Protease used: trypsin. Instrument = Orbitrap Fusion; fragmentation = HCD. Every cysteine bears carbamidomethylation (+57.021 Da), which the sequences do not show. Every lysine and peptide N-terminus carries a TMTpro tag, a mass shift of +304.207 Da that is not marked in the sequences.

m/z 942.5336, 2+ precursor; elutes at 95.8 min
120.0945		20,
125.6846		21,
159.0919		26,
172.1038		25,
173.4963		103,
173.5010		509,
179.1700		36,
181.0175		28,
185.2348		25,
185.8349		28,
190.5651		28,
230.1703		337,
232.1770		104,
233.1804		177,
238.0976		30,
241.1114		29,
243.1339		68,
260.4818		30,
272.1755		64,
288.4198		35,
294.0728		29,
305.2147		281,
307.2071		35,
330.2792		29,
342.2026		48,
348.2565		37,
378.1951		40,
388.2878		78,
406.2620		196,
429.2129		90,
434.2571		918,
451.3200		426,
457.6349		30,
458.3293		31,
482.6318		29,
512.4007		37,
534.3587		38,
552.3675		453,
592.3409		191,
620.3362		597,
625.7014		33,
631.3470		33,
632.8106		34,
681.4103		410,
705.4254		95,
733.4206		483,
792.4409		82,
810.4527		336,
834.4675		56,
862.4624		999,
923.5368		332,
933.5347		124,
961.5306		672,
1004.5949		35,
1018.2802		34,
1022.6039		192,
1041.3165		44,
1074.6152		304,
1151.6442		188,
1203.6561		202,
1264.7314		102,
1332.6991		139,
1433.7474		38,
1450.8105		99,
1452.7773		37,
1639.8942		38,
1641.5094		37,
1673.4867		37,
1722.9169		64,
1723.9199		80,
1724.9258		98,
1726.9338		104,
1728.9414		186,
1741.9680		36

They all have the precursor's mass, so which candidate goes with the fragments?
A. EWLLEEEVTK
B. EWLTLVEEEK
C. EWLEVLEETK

C. Matched ions (b and y): 10 for A, 9 for B and 18 for C.

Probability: 0.99
Peak labels:
  159.0919 immonium W
  243.1339 int(LE)
  305.2147 tag ion
  342.2026 int(LEV)
  406.2620 a1
  429.2129 int(WLE)
  434.2571 b1
  451.3200 y1
  534.3587 y2-18
  552.3675 y2
  592.3409 a2
  620.3362 b2
  681.4103 y3
  705.4254 a3
  733.4206 b3
  792.4409 y4-18
  810.4527 y4
  834.4675 a4
  862.4624 b4
  923.5368 y5
  933.5347 p-18^2
  961.5306 b5
  1004.5949 y6-18
  1022.6039 y6
  1074.6152 b6
  1151.6442 y7
  1203.6561 b7
  1264.7314 y8
  1332.6991 b8
  1433.7474 b9
  1450.8105 y9